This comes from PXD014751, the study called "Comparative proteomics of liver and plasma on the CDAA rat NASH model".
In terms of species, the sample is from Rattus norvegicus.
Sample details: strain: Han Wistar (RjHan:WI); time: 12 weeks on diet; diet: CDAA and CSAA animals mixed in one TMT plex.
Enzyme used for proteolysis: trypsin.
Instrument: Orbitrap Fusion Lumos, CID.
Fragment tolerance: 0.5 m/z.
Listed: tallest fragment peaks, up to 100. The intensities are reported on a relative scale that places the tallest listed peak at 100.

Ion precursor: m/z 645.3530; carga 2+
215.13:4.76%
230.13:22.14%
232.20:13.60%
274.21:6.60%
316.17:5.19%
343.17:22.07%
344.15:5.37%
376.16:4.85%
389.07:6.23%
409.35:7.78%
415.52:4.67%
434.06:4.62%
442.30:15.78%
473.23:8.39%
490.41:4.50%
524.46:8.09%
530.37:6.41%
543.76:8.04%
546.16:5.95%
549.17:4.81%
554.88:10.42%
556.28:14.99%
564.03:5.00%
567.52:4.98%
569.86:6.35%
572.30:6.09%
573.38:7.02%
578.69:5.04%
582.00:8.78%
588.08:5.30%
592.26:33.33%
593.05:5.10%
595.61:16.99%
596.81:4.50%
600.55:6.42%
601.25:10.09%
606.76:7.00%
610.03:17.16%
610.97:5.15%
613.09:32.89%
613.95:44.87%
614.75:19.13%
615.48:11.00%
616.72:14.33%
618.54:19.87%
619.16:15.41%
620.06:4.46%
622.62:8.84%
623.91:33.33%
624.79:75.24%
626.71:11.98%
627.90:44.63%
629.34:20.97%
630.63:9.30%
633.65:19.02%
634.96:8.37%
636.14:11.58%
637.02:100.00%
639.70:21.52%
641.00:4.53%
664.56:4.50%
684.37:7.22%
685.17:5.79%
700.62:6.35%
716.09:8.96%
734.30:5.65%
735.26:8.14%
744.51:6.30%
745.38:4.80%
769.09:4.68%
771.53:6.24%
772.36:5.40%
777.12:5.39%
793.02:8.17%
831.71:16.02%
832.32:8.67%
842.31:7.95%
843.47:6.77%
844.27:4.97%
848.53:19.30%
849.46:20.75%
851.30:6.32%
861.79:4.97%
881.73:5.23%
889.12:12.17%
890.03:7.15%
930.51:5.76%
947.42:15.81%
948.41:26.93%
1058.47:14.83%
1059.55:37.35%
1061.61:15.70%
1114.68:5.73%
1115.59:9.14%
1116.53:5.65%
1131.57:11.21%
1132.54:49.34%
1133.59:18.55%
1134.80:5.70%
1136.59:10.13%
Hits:
1. [TMT6plex]-LVNGASASEGR (confident, 99%)
Modifications: a TMT 6/10/11-plex tag on the N-terminus
Monoisotopic mass: 1288.6938 Da
Mass error: -1.8 ppm
Intensity explained: 15%
Bond coverage: 8 of 10
Taxon: Rattus norvegicus
Precursor neutral mass: 1288.691 Da
Residues the ladder does not order: A7-E9
Annotated peaks:
- y2-NH3, 215.13
- y2, 232.20
- b1, 343.17
- b2, 442.30
- b3, 556.28
- b4, 613.09
- parent-H2O 2+, 636.14
- b5, 684.37
- y8, 734.30
- b6, 771.53
- y9, 848.53
- y10, 947.42
- b9, 1058.47
- b10, 1115.59
- b10 M+1, 1116.53